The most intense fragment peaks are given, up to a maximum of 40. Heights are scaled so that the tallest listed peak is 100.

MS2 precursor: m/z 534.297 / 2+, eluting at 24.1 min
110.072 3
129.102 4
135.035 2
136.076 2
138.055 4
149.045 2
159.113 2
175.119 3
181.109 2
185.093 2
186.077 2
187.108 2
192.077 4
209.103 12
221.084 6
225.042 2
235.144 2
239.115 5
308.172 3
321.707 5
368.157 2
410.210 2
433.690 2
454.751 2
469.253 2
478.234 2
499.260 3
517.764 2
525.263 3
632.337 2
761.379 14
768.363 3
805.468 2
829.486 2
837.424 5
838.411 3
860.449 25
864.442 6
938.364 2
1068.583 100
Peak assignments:
829.486,y(8)+
239.115,b(2)+
368.157,b(3)+
837.424,b(8)+
410.210,b(8)-H2O++
110.072,H immonium
Likeliest peptide: THEAAQKAVL, probability 90%
Modified residues: none; Chemical formula: C46H78N14O15; Monoisotopic mass: 1066.5771 Da; From protein: Polyadenylate-binding protein 5 (PABPC5, Q96DU9); Residues: 248-257; Organism: Homo sapiens; Neutral mass: 1066.579 Da

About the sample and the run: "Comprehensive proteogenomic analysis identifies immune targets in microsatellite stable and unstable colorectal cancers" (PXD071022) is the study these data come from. The sample under study is from Homo sapiens. Sample conditions: material: primary tumor tissue (colon); clinical group: colorectal adenocarcinoma; extract: HLA class I peptides (W6/32 immunoprecipitation). Digestion enzyme: none used. Acquired on Orbitrap Ascend.